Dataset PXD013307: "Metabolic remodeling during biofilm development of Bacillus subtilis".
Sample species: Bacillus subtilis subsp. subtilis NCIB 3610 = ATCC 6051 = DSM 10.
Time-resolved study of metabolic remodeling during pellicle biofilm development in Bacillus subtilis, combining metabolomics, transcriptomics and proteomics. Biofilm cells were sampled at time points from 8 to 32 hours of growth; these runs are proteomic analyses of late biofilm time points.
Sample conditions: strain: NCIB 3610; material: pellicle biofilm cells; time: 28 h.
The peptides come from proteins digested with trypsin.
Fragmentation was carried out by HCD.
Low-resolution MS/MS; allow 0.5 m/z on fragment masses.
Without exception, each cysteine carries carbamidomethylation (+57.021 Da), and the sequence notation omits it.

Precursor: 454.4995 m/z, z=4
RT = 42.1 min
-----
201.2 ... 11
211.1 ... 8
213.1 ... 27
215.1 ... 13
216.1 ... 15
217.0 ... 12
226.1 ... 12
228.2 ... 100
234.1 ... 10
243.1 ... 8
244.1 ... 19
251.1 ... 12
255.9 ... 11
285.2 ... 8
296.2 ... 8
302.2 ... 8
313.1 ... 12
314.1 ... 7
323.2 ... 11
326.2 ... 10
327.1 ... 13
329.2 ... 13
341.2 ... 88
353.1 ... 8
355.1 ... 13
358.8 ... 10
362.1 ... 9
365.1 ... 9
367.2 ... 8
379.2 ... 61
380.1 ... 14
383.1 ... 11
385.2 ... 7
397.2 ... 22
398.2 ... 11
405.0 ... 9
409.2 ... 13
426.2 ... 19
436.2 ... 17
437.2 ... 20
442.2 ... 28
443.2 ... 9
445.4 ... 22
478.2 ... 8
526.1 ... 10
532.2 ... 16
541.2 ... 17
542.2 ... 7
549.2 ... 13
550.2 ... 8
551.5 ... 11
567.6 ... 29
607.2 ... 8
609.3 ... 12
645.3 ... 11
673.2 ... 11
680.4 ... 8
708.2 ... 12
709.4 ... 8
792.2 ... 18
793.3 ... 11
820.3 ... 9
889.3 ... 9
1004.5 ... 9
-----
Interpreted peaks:
| m/z | ion |
|---|---|
| 213.1 | b2 |
| 216.1 | y2-H2O |
| 228.2 | b5 2+ |
| 234.1 | y2 |
| 327.1 | b3 |
| 379.2 | y3-H2O |
| 380.1 | y3-H2O isotope |
| 397.2 | y3 |
| 437.2 | b5-H2O |
| 526.1 | b6 |
| 551.5 | b11 2+ |
| 607.2 | b7-H2O |
| 645.3 | y11 2+ |
| 1004.5 | b10 |
Possible peptides:
1. LVNAGAVHLEPFGIYSK | 0.99
Modifications: none
Elemental formula: C85H131N21O23
Mass error: -2.1 ppm
Share of listed intensity explained: 33%
Cleavages seen: 8 of 16
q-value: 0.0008
Taxon: Bacillus subtilis